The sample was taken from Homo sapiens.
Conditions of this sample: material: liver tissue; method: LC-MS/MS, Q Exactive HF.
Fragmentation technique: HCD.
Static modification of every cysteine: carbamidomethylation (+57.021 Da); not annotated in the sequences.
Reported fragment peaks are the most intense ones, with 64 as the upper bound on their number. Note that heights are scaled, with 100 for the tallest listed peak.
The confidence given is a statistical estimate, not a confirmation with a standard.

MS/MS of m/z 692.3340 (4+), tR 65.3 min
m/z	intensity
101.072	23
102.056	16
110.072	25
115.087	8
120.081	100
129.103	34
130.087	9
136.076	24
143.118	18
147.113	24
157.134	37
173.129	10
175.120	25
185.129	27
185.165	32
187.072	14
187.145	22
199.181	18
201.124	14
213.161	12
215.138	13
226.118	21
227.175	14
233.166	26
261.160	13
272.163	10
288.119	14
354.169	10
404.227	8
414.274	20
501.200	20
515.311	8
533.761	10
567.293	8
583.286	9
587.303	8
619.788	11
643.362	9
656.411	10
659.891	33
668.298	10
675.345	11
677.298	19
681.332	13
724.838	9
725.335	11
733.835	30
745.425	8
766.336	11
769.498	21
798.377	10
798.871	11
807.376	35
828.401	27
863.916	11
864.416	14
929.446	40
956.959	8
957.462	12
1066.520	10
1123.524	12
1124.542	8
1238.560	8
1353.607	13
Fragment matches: y1 at 175.12, y3 at 404.23, y4 at 567.29, y5 at 681.33, y6 at 828.40, y7 at 929.45, y8 at 1066.52, y8^2 at 533.76, y9 at 1123.52, y10 at 1238.56, y10^2 at 619.79, y11 at 1353.61, y11^2 at 677.30, y12^2 at 733.84, y13^2 at 807.38, y14^2 at 863.92, y16^2 at 956.96, b2 at 185.13, b3 at 272.16, y11-H2O^2 at 668.30, y12-H2O^2 at 724.84, y12-NH3^2 at 725.34, y13-H2O^2 at 798.38, y13-NH3^2 at 798.87, a2 at 157.13, internal LS-CO at 173.13, internal GE at 187.07, internal LS at 201.12, internal PQ at 226.12, internal LF-CO at 233.17, internal LF at 261.16, internal PQGTAQ at 583.29, Q immonium at 101.07, E immonium at 102.06, H immonium at 110.07, F immonium at 120.08, Y immonium at 136.08, y14^2 isotope at 864.42, y16^2 isotope at 957.46
Proposed peptide: ALSPQGTAQGELFLDDGHTFNYQTR
Confidence: 0.99
Could also be: nothing close
Calculated monoisotopic mass: 2765.3045 Da
Bond coverage: 16 of 24
Source protein: Neutral alpha-glucosidase AB (GANAB, Q14697)
Location: 833-857
Organism: Homo sapiens
Order not fixed by the main ion series: A1-L2, P4-Q9, G10-E11, Q23-T24